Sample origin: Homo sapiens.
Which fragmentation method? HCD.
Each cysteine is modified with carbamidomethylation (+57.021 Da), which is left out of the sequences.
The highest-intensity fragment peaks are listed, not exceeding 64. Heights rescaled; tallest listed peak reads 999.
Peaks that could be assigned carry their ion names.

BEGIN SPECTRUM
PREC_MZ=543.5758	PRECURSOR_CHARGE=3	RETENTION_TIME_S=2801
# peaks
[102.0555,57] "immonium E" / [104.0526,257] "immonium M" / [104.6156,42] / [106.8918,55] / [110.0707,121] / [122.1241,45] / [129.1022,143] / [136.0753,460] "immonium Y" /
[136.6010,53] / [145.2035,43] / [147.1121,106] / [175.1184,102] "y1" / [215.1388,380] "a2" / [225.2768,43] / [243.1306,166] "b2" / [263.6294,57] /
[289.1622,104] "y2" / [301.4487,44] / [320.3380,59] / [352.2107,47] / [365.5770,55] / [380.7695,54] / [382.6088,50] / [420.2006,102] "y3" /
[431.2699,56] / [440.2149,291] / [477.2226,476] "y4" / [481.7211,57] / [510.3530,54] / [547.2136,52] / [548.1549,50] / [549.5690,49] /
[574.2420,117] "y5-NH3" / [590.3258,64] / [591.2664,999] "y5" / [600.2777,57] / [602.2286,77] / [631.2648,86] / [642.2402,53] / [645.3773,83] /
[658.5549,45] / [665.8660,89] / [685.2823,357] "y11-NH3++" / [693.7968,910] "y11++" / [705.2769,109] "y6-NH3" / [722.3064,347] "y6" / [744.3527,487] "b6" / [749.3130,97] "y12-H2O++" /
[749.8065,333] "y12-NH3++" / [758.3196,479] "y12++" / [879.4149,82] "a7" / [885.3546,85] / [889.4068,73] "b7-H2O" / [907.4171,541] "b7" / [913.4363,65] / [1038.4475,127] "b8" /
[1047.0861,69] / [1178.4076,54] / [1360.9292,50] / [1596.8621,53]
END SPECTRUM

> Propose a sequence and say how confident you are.
* LESREEYMNGMNR, probability 0.99

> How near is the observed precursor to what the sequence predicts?
The calculated m/z equals 543.5767; accordingly, the error equals -1.7 ppm.

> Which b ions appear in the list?
b2, b6, b7 and b8.

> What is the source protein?
Alpha-S1-casein (CSN1S1, P47710), residues 39 to 51.